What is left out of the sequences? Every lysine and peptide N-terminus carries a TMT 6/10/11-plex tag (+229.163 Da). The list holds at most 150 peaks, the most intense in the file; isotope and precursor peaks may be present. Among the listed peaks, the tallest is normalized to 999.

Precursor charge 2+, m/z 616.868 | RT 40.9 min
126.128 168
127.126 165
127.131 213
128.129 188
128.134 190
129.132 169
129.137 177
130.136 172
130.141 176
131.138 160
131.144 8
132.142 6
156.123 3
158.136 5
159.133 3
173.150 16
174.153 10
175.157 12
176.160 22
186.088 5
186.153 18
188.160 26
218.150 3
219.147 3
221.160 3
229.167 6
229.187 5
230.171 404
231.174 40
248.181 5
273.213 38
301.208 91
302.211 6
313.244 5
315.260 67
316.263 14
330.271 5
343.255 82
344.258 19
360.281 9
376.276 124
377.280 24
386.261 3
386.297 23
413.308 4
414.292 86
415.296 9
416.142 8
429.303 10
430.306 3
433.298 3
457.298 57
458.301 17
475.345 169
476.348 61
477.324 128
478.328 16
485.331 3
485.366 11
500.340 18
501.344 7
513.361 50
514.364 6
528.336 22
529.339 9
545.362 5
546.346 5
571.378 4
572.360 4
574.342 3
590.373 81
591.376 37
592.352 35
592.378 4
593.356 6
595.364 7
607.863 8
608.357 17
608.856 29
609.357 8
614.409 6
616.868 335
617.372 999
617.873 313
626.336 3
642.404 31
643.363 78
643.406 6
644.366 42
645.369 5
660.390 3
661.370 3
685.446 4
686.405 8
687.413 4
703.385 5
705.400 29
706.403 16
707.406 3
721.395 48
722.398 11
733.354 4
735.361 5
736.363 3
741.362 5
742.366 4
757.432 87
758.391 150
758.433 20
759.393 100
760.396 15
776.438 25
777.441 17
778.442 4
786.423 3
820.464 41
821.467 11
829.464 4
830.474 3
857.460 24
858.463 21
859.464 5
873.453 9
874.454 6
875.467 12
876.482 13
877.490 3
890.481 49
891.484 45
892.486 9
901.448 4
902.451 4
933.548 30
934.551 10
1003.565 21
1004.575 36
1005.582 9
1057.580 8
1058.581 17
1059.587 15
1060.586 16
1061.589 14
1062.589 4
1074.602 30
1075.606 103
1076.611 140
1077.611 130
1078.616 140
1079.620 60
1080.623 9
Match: LNADDVK
Confidence: secure, 99%
Not ruled out: nothing close
PTMs: only the fixed ones; Chemical formula: C48[13C]8H95N11[15N]2O17; Matched intensity: 56%; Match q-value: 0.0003; Protein: Small ribosomal subunit protein uS15 (RpS13, Q03334)
Matched peaks: 376.276 = y1, 475.345 = y2, 590.373 = y3, 705.400 = y4, 776.438 = y5, 890.481 = y6, 343.255 = b1, 457.298 = b2, 528.336 = b3, 643.363 = b4, 758.391 = b5, 857.460 = b6, 572.360 = y3-H2O, 873.453 = y6-NH3, 626.336 = b4-NH3, 741.362 = b5-NH3, 315.260 = a1, 429.303 = a2, 500.340 = a3, 829.464 = a6, 607.863 = p-H2O^2, 608.357 = p-NH3^2, 616.868 = p^2, 416.142 = int. NADD, 230.171 = cleaved tag, 126.128 = tag reporter, 127.126 = tag reporter, 127.131 = tag reporter, 128.129 = tag reporter, 128.134 = tag reporter, 129.132 = tag reporter, 129.137 = tag reporter, 130.136 = tag reporter, 130.141 = tag reporter, 131.138 = tag reporter, 131.144 = tag reporter, 132.142 = tag reporter isotope, 231.174 = cleaved tag isotope, 316.263 = a1 isotope, 344.258 = b1 isotope, 377.280 = y1 isotope, 430.306 = a2 isotope, 458.301 = b2 isotope, 476.348 = y2 isotope, 501.344 = a3 isotope, 529.339 = b3 isotope, 591.376 = y3 isotope, 592.378 = y3 2nd isotope, 644.366 = b4 isotope, 645.369 = b4 2nd isotope, 706.403 = y4 isotope, 707.406 = y4 2nd isotope, 742.366 = b5-NH3 isotope, 759.393 = b5 isotope, 760.396 = b5 2nd isotope, 777.441 = y5 isotope, 778.442 = y5 2nd isotope, 830.474 = a6 isotope, 858.463 = b6 isotope, 859.464 = b6 2nd isotope, 874.454 = y6-NH3 isotope, 891.484 = y6 isotope, 892.486 = y6 2nd isotope
Looks chimeric with: ALVEDTK, 2+, precursor 617.38. Ions: 414.292 = b2, 477.324 = y2, 513.361 = b3, 592.352 = y3, 642.404 = b4, 721.395 = y4, 757.432 = b5, 820.464 = y5, 933.548 = y6

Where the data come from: The origin of the sample is Drosophila melanogaster. The sample: run type: fraction series; strain: w1118; material: thorax (skeletal muscle), male; mixed conditions: age 1 week and 8 weeks; fraction: 13. The protease used was trypsin. The instrument in this experiment was Orbitrap Fusion; ions were fragmented by HCD.